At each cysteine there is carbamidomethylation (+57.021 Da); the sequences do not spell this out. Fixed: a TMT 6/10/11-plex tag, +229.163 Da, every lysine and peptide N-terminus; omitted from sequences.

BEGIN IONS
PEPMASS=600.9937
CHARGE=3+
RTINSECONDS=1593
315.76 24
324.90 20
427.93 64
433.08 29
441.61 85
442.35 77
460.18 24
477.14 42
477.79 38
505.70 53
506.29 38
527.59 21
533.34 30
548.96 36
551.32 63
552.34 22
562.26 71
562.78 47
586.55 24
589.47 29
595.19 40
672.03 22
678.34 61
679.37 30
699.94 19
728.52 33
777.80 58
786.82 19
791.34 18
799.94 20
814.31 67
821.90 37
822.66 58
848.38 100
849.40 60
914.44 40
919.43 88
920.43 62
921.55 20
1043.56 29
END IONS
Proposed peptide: YGTPPHAGLAFGLDR
Match confidence: 99%
Next best: none close
PTMs: only the fixed ones
Theoretical neutral mass: 1799.9522 Da
Bonds covered: 9 of 14
Observed mass: 1799.959 Da
Ion assignments: b4++ at 324.90 | b6++ at 441.61 | y4 at 460.18 | b7++ at 477.14 | b8++ at 505.70 | b3 at 551.32 | b3 isotope at 552.34 | b9++ at 562.26 | precursor-H2O+++ at 595.19 | y6 at 678.34 | y6 isotope at 679.37 | b12++ at 699.94 | y7 at 791.34 | b14++ at 814.31 | y8 at 848.38 | y8 isotope at 849.40 | y9 at 919.43 | y9 isotope at 920.43

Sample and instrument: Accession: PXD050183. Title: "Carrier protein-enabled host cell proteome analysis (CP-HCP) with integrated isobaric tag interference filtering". Sample source (organism): Escherichia coli. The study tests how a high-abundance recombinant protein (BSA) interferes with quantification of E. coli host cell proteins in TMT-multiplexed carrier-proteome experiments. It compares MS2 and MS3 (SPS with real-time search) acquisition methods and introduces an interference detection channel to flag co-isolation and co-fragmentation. Experimental condition: strain: DH5-alpha; material: cell lysate digest; medium: LB broth. Digestion was done with trypsin. Setup: Orbitrap Fusion, CID. Fragment tolerance: 0.5 m/z.